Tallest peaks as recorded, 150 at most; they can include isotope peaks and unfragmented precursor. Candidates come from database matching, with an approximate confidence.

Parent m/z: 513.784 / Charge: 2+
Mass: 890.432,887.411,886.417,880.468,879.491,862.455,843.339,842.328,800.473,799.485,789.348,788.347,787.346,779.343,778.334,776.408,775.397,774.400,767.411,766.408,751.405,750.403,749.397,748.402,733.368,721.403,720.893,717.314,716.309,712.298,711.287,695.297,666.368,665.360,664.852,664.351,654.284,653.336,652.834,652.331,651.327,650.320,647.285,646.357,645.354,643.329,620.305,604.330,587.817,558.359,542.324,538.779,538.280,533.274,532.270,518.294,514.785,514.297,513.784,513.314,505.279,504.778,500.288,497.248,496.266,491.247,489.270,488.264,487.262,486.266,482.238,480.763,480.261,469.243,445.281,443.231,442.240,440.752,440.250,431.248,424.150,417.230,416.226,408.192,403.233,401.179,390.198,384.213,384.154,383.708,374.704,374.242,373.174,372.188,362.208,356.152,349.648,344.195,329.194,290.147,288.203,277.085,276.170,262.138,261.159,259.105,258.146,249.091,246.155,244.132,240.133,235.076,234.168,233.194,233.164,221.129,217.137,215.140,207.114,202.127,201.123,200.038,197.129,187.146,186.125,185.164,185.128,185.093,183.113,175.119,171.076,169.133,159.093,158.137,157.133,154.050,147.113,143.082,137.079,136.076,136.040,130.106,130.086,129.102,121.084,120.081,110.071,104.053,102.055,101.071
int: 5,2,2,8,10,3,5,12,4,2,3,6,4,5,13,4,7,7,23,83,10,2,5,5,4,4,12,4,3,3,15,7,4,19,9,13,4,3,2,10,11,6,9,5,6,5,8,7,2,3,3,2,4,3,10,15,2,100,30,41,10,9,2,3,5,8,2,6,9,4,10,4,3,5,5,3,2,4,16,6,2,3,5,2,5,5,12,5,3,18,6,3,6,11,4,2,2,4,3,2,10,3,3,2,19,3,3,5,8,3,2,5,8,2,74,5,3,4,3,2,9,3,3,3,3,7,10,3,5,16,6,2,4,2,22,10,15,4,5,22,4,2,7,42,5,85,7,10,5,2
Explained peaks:
Imm-F 120.081
y6 766.408
a2 233.164
y1-18 129.102
prec^2 513.784
y6 iso1 767.411
b2 261.159
y5 665.360
y6^2 383.708
y7^2 440.250
y1 147.113
y4 518.294
y3 390.198
y3-18 372.188
y7 879.491
int TFKQ 505.279
prec-18^2 504.778
a2 iso1 234.168
y1-17 130.086
y3-17 373.174
b6-17^2 374.704
y7-18^2 431.248
Imm-F iso1 121.084
b6-17 748.402
y6^2 iso1 384.213
int LT 215.140
b3 362.208
y5 iso1 666.368
b3-18 344.195
y7^2 iso1 440.752
int LT-18 197.129
int LT-28 187.146
y2-18 244.132
int FK 276.170
y1-18 iso1 130.106
Imm-Q 101.071
y2 262.138
Leading candidate: FLTFKQDK (high, 99%)
Calculated monoisotopic mass: 1025.5546 Da
Share of listed intensity explained: 44%
Bond coverage: 7 of 7
Organism: Bacteroides intestinalis
Measured neutral mass: 1025.553 Da
Order not fixed by the main ion series: none
Apparently also in the isolation window: HFDGTTGAVYASPGR, charge 3, m/z 512.58; its peaks: y1 175.119, y3 329.194, y4 416.226, y5 487.262, y6 650.320, y7 749.397

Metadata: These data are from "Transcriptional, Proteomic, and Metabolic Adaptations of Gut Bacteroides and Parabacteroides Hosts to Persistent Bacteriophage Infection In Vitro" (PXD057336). Cleaved with trypsin. Instrument = Orbitrap Exploris 480; fragmentation = HCD.